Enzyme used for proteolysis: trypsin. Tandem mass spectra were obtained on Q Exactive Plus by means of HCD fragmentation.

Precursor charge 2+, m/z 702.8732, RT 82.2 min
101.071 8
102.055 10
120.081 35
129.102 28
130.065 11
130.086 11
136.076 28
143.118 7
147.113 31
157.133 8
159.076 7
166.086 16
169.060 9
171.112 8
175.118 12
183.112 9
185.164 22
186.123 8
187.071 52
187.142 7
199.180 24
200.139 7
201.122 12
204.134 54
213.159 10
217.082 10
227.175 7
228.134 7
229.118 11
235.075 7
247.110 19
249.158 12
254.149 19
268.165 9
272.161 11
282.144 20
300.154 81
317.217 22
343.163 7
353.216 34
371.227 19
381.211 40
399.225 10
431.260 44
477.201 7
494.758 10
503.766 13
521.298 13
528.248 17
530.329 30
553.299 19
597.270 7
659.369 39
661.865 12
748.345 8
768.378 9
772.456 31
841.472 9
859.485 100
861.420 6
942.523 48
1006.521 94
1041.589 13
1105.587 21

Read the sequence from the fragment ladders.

The precursor ion at m/z 702.8732 carries charge 2+, so its neutral mass is 1403.732 Da.

The y ions, taken from the C-terminus, build up from water plus a proton (19.018):
y1 147.113: +128.095 = K
y2 204.134: +57.021 = G
y3 317.217: +113.083 = L/I
y4 431.260: +114.043 = N
y5 530.329: +99.069 = V
y6 659.369: +129.040 = E
y7 772.456: +113.087 = L/I
y8 859.485: +87.029 = S
y9 1006.521: +147.036 = M(+15.99)
y10 1105.587: +99.066 = V
The gap from the last y ion to the whole peptide (MH+) is 299.15, which corresponds to a gap that could be L/I + W

From the N-terminus, the b series, with one proton (1.007) as its origin:
b? 187.071: +186.064 = a gap that could be W, or A + D, or E + G
b? 300.154: +113.083 = L/I
b? 399.225: +99.071 = V

So far the sequence reads {186.064}LVM[+15.9949]SLEVNLGK, with masses in place of the unread parts. L is written for L/I.

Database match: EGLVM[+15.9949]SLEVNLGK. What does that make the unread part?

- EG: calculated 186.064, observed 186.064
Peptide mass: 1403.733 Da (calculated).

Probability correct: 99%
Fragment matches: y1 at 147.113; y2 at 204.134; y3 at 317.217; y4 at 431.260; y5 at 530.329; y6 at 659.369; y7 at 772.456; y8 at 859.485; y9 at 1006.521; y9^2 at 503.766; y10 at 1105.587; y10^2 at 553.299; b2 at 187.071; b3 at 300.154; b4 at 399.225; y1-H2O at 129.102; y1-NH3 at 130.086; y2-H2O at 186.123; y8-H2O at 841.472; y9-CH4SO at 942.523; y9-H2O^2 at 494.758; y10-CH4SO at 1041.589; y10-CH4SO^2 at 521.298; b2-H2O at 169.060; b3-H2O at 282.144; b4-H2O at 381.211; b5-H2O at 528.248; a1 at 102.055; a2 at 159.076; a3 at 272.161; a4 at 371.227; int(GL-CO) at 143.118; int(GL) at 171.112; int(SL-H2O) at 183.112; int(LV-CO) at 185.164; int(NL-CO) at 200.139; int(SL) at 201.122; int(LV) at 213.159; int(NL) at 228.134; int(EV) at 229.118; int(M[+15.9949]S) at 235.075; int(VM[+15.9949]) at 247.110; int(EVN) at 343.163; int(M[+15.9949]SLE) at 477.201